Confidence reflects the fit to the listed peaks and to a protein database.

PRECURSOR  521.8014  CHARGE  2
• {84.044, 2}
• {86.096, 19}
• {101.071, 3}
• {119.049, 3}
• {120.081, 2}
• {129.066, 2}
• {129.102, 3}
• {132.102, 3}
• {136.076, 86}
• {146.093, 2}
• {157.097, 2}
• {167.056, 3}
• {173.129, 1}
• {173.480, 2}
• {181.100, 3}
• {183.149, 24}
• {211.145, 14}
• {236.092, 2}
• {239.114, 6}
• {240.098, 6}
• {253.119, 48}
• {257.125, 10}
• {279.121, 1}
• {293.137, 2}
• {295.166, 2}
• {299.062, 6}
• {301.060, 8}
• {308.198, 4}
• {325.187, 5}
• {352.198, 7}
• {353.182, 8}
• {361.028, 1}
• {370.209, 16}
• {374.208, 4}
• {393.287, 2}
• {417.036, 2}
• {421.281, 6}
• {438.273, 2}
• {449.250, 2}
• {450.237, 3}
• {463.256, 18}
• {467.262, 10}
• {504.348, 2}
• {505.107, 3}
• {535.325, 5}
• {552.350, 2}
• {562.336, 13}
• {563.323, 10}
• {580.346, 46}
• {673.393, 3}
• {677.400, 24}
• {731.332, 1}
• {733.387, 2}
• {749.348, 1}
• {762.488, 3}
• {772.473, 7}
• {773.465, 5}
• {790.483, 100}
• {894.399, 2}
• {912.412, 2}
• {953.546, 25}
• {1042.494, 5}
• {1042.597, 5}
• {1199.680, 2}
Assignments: 253.119 [y2 +YA], 463.256 [y4 +PI], 673.393 [y6 +PI], 257.125 [b2 +QQ], 370.209 [b3 +I], 467.262 [b4 +P], 580.346 [b5 +I], 677.400 [b6 +P], 790.483 [b7 +I], 953.546 [b8 +Y], 239.114 [b2-H2O], 240.098 [b2-NH3], 352.198 [b3-H2O], 353.182 [b3-NH3], 449.250 [b4-H2O], 450.237 [b4-NH3], 562.336 [b5-H2O], 563.323 [b5-NH3], 772.473 [b7-H2O], 101.071 [a1], 552.350 [a5], 762.488 [a7], 1042.597 [precursor], 183.149 [IP-CO internal], 211.145 [IP internal], 308.198 [PIP internal], 374.208 [PIY internal], 421.281 [IPIP internal], 84.044 [immonium Q-NH3], 86.096 [immonium L/I], 136.076 [immonium Y]
Peptide: QQIPIPIYA
Certainty: 0.99
Calculated monoisotopic mass: 1041.5859 Da
Precursor error: +2.3 ppm
Share of listed intensity explained: 86%
Bonds covered: 7 of 8
From protein: Protein PRRC2C (PRRC2C, Q9Y520)
Protein's organism: Homo sapiens
Measured neutral mass: 1041.588 Da
Order taken from the database: none

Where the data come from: The sample is from Homo sapiens. Sample conditions: run type: fraction series; strain: SK-N-MC expressing HLA-A*02:01; material: cells; health: Ewing sarcoma; treatment: untreated; extract: HLA class I peptides (bb7.2 immunoprecipitation); fraction: 5. The peptides under study were measured in the absence of a protease digestion step. Spectra were acquired on Orbitrap Fusion.